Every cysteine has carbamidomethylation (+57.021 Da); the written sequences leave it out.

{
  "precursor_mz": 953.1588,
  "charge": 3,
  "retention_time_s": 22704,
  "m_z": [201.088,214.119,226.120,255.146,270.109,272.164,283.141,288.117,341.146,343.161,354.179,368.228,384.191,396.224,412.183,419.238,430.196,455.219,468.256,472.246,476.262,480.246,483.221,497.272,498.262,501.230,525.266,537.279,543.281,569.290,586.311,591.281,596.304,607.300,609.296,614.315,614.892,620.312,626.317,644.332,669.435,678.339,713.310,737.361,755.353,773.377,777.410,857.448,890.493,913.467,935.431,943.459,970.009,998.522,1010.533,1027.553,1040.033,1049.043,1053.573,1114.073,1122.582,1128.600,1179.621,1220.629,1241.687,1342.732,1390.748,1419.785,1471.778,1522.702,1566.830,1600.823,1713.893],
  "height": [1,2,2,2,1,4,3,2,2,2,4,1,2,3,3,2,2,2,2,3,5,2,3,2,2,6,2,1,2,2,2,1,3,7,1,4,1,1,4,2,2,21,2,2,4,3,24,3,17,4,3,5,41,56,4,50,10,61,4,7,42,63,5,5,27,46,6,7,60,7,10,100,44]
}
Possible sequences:
1. AAAESALFTGPQLEETLTHLVAMGFPR (confidence 99%)
Modified residues: none | Molecular formula: C128H201N33O39S | Error: +2.3 ppm | Explained intensity: 87% | Bond coverage: 21 of 26 | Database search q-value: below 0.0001 | Protein match: UV excision repair protein RAD23 (BN1205_050540, A0A0F7UT30) | Measured neutral mass: 2856.455 Da
Matched peaks: 201.09 = internal AE | 214.12 = b3 | 226.12 = internal PQ | 255.15 = y2-NH3 | 270.11 = internal AES-H2O | 283.14 = internal GPQ | 288.12 = internal AES | 343.16 = b4 | 384.19 = internal TGPQ | 396.22 = internal GPQL | 412.18 = b5-H2O | 419.24 = y3 | 430.20 = b5 | 476.26 = y4 | 483.22 = b6-H2O | 501.23 = b6 | 596.30 = b7-H2O | 607.30 = y5 | 614.32 = b7 | 678.34 = y6 | 777.41 = y7 | 857.45 = y15(2+) | 890.49 = y8 | 970.01 = y17(2+) | 998.52 = y18(2+) | 1010.53 = y9-NH3 | 1027.55 = y9 | 1040.03 = y19-H2O(2+) | 1049.04 = y19(2+) | 1114.07 = y20-NH3(2+) | 1122.58 = y20(2+) | 1128.60 = y10 | 1241.69 = y11 | 1342.73 = y12 | 1471.78 = y13 | 1600.82 = y14 | 1713.89 = y15

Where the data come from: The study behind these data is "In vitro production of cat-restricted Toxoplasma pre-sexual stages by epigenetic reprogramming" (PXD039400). Species listed for the study: Homo sapiens and Toxoplasma gondii RH. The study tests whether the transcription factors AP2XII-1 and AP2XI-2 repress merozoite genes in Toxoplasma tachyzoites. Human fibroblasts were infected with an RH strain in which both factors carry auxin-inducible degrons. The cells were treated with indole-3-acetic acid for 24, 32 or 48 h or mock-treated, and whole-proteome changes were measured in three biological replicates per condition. Proteolysis was carried out with trypsin. Instrument | Q Exactive HF.